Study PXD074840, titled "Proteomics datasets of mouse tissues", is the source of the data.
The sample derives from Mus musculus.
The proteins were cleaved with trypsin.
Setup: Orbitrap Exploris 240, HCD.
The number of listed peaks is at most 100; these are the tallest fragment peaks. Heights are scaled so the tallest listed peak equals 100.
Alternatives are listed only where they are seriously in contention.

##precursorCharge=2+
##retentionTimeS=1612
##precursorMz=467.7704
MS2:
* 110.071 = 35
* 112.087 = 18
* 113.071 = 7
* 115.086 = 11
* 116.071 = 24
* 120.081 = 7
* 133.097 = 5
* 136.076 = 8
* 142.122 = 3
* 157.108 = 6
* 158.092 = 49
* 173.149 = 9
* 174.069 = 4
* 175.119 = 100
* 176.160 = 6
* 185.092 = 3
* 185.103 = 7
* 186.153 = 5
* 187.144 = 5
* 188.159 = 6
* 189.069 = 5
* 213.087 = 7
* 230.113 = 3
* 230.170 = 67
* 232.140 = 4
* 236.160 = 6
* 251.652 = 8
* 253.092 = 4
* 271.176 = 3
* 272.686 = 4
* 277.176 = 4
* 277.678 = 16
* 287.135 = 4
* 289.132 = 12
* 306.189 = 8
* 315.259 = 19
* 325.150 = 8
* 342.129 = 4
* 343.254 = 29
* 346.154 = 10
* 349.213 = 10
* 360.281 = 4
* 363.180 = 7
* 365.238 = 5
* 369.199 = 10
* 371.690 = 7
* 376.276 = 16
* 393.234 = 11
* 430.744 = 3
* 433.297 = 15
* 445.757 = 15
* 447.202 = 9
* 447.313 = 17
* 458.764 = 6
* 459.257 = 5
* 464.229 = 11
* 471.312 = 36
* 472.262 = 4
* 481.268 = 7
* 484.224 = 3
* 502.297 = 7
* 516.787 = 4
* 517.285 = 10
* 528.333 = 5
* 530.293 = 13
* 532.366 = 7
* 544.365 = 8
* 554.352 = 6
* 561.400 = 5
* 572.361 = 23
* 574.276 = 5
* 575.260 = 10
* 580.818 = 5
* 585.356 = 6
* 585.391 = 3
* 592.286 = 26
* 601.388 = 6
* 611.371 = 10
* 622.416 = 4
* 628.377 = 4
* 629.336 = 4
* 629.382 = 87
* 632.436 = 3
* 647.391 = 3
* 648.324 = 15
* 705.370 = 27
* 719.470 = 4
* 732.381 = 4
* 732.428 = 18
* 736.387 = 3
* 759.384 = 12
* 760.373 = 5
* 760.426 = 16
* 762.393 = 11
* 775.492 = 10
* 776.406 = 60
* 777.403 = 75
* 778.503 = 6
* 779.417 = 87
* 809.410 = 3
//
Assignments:
mz,ion
175.119,y1
232.140,y2
363.180,y3
464.229,y4
592.286,y6
343.254,b1
471.312,b3
572.361,b4
760.426,b6
157.108,y1-H2O
158.092,y1-NH3
346.154,y3-NH3
447.202,y4-NH3
574.276,y6-H2O
575.260,y6-NH3
554.352,b4-H2O
315.259,a1
544.365,a4
732.428,a6
458.764,prec-H2O++
459.257,prec-NH3++
230.113,int. AGT
112.087,imm R-NH3
230.170,intact tag
Top candidate: [TMT6plex]-LAGTMGR, 35%; [TMT6plex]-LAGMTGR, 35%
These differ by one swap of neighbours.
Measured neutral mass: 933.526 Da